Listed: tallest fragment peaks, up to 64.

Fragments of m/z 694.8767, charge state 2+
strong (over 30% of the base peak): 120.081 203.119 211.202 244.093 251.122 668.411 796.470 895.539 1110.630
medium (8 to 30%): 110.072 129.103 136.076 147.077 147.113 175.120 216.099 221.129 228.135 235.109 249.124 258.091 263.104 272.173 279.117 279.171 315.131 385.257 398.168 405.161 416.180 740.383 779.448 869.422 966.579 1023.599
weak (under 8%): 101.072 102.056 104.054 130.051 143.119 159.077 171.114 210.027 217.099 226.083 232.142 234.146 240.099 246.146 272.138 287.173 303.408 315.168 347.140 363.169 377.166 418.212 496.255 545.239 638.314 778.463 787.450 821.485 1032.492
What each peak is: {"101.072": "immonium Q", "104.054": "immonium M", "120.081": "immonium F", "143.119": "AV-CO internal", "171.114": "AV internal", "175.120": "y1", "216.099": "SGA internal", "228.135": "VQ internal", "251.122": "a2", "272.173": "y2", "279.117": "b2", "315.168": "SGAV internal", "347.140": "MSGA internal", "385.257": "y3", "405.161": "b4-H2O", "668.411": "y6", "778.463": "y7-H2O", "779.448": "y7-NH3", "796.470": "y7", "895.539": "y8", "966.579": "y9", "1023.599": "y10", "1110.630": "y11"}
Proposed peptide: FMSGAVQPSVLPR
Confidence in the match: almost certain, 99%
Modified residues: none; Formula: C62H101N17O17S; Share of listed intensity explained: 56%; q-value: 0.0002; Source protein: SD07787p (Mipep, Q8T8Q1); Protein positions: 200-212; Organism: Drosophila melanogaster; Precursor neutral mass: 1387.739 Da; Order taken from the database: F1-M2, P8-V10

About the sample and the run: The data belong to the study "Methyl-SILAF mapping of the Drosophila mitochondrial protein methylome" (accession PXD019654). Source species: Drosophila melanogaster. The digestion used trypsin. Ion dissociation was performed by HCD.